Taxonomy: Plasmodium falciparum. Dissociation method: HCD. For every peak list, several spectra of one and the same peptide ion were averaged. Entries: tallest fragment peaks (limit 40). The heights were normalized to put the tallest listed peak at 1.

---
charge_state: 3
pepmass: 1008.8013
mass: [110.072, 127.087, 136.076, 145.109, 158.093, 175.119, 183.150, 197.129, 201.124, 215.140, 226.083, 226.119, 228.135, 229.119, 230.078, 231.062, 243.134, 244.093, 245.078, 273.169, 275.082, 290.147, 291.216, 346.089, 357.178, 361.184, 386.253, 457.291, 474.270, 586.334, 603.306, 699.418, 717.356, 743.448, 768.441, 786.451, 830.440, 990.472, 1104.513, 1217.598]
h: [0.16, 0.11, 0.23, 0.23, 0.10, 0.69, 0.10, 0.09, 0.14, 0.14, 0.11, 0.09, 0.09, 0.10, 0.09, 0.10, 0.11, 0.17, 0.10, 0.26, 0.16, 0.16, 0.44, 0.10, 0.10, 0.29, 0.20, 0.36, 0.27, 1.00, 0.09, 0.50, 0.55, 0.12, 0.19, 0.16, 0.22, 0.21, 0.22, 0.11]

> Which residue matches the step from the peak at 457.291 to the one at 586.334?
The match is glutamate (E): gap 129.043, residue mass 129.043.

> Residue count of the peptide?
Length: 25 residues.

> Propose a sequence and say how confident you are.
(itraq4)-QLAEISM(ox)GTEIEDDDLNC(cam)INELADR
Match confidence: very strong, 99%

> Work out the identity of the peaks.
m/z 175.119: y1
m/z 290.147: y2
m/z 361.184: y3
m/z 474.270: y4
m/z 603.306: y5
m/z 717.356: y6
m/z 830.440: y7
m/z 1104.513: y9
m/z 1217.598: y10
m/z 273.169: b1
m/z 386.253: b2
m/z 457.291: b3
m/z 586.334: b4
m/z 699.418: b5
m/z 786.451: b6
m/z 158.093: y1-NH3
m/z 768.441: b6-H2O
m/z 201.124: int IS
m/z 215.140: int EI-CO
m/z 226.083: int NE-H2O
m/z 228.135: int LN
m/z 229.119: int DL
m/z 231.062: int DD
m/z 243.134: int EI
m/z 244.093: int NE
m/z 245.078: int ED
m/z 275.082: int NC(cam)
m/z 346.089: int DDD
m/z 357.178: int INE
m/z 145.109: whole tag

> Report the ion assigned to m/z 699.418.
Identity of m/z 699.418: b5 - the first 5 residues (QLAEI), charge 1+.

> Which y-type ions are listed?
y1, y2, y3, y4, y5, y6, y7, y9 and y10.

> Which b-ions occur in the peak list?
b1, b2, b3, b4, b5 and b6.